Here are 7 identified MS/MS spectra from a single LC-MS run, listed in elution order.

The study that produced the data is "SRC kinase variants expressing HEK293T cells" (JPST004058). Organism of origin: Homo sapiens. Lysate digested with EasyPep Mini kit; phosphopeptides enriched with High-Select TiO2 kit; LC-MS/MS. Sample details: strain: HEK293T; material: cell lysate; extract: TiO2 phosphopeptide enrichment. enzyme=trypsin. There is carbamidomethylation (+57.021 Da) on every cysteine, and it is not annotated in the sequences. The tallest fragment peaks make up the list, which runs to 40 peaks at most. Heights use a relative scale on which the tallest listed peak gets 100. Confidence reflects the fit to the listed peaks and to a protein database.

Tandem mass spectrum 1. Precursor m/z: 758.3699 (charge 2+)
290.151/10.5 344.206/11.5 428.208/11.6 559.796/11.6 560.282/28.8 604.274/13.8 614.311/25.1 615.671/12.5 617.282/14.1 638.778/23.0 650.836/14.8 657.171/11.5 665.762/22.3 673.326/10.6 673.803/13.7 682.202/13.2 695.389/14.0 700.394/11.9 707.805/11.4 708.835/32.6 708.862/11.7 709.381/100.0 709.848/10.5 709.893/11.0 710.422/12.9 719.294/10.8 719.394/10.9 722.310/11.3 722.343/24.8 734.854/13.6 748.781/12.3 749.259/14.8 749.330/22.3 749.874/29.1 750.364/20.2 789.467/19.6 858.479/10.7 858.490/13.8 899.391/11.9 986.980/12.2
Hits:
- VPPREPLS(+79.97)PSNSR, good, 90%
Fragment annotation: y5+ = 560.282 | y12++ = 708.835 | b7+ = 789.467 | b8-H3PO4+ = 858.479 | p-H3PO4++ = 709.381

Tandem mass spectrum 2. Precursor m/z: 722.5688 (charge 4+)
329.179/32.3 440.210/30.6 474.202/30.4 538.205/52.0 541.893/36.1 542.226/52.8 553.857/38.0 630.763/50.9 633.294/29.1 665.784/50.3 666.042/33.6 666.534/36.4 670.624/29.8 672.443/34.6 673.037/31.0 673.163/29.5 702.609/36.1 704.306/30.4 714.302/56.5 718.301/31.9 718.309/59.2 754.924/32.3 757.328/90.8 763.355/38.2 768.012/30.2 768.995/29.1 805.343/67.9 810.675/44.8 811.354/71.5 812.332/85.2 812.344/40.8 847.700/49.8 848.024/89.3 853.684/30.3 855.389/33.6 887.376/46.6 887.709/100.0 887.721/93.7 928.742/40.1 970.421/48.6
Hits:
- NLTEQNSYSNIPHEGKHT(+79.97)PLY(+79.97)ER, good, 90%
Fragment annotation: y5+ = 757.328 | y7++ = 538.205 | y9++ = 630.763 | y12++ = 812.344 | y12+++ = 541.893 | y19+++ = 810.675 | y20+++ = 853.684 | y21+++ = 887.376 | y21++++ = 665.784 | b3+ = 329.179 | y12-H3PO4++ = 763.355 | b4-H2O+ = 440.210 | p-NH3++++ = 718.309 | y12+++ 13C = 542.226 | y21+++ 13C = 887.709

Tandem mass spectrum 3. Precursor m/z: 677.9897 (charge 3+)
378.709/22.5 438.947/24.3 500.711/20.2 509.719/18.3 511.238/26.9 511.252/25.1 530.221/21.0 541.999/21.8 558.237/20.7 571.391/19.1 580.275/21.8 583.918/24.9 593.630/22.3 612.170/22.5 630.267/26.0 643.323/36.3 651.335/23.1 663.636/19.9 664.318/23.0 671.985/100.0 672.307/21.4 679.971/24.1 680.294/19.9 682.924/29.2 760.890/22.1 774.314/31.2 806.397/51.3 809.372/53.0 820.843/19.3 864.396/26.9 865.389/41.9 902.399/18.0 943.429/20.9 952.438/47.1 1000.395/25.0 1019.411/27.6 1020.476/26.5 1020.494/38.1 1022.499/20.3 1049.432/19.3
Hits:
- KTGQPMINLY(+79.97)TDRETGK, firm, 99%
Fragment annotation: y7+ = 806.397 | y8+ = 1049.432 | y13++ = 809.372 | y16++ = 952.438 | b6+ = 643.323 | b7++ = 378.709 | b11++ = 664.318 | b14++ = 864.396 | b16++ = 943.429 | y10-NH3++ = 630.267 | p-H2O+++ = 671.985 | p-NH3+++ = 672.307

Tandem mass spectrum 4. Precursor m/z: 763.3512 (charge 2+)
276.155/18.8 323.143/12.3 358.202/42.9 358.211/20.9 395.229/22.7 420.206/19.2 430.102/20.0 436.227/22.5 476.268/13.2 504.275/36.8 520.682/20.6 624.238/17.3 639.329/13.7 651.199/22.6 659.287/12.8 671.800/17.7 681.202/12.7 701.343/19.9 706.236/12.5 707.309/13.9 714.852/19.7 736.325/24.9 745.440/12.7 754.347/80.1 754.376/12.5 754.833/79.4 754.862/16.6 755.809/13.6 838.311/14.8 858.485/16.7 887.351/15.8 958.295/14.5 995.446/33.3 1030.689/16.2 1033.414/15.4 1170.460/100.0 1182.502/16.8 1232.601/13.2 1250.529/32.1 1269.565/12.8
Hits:
- KESGELY(+79.97)YSIEK, good, 85%
Fragment annotation: y2+ = 276.155 | y4+ = 476.268 | y5+ = 639.329 | y7+ = 995.446 | b7+ = 887.351 | b10+ = 1250.529 | p-H2O++ = 754.347 | p-NH3++ = 754.833

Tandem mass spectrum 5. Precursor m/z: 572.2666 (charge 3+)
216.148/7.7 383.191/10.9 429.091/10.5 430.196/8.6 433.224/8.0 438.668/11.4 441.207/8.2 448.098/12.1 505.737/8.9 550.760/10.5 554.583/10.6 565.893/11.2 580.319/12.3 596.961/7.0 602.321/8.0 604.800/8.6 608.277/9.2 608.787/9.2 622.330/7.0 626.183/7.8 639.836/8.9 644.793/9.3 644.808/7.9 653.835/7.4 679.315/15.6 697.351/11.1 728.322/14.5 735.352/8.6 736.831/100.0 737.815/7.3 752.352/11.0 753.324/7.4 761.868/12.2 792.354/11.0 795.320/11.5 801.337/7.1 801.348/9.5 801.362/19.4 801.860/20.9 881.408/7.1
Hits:
- LEDAADVY(+79.97)RGLQER, good, 90%
Fragment annotation: y5+ = 602.321 | y8++ = 550.760 | y9++ = 608.277 | y11++ = 679.315 | y12++ = 736.831 | y13++ = 801.348 | y12-NH3++ = 728.322 | y13-H2O++ = 792.354

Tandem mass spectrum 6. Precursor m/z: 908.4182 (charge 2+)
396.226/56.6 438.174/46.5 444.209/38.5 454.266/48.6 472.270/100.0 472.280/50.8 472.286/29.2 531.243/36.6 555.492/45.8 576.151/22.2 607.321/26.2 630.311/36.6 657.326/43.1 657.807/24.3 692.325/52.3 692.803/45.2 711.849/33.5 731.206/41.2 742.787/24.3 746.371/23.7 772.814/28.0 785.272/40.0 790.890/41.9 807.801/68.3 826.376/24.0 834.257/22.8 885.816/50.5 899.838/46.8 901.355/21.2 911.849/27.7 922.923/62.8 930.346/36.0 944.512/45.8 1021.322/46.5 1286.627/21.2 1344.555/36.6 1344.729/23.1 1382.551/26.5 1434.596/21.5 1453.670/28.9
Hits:
- KEADSVY(+79.97)GEWVPVEK, good, 90%
Fragment annotation: y4+ = 472.280 | b4+ = 444.209 | b5+ = 531.243 | b6+ = 630.311 | b11+ = 1344.555 | y4-H2O+ = 454.266

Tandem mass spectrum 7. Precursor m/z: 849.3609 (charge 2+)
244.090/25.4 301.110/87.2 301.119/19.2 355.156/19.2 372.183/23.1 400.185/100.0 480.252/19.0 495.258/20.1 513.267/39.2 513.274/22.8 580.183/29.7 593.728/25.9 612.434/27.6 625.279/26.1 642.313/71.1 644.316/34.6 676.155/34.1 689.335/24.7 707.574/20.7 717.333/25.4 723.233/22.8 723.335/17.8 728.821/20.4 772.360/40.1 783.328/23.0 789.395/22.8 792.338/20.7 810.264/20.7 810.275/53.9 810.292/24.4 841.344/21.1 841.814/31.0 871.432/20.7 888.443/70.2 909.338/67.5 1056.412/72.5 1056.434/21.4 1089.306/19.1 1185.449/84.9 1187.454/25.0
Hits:
- NEGVIEFVSY(+79.97)SDMK, firm, 99%
Fragment annotation: y5+ = 723.233 | y6+ = 810.275 | y7+ = 909.338 | y8+ = 1056.412 | y9+ = 1185.449 | y13++ = 792.338 | b2+ = 244.090 | b3+ = 301.110 | b4+ = 400.185 | b5+ = 513.267 | b6+ = 642.313 | b8+ = 888.443 | y13-H2O++ = 783.328 | b5-H2O+ = 495.258 | b6-NH3+ = 625.279 | b7-NH3+ = 772.360 | b8-NH3+ = 871.432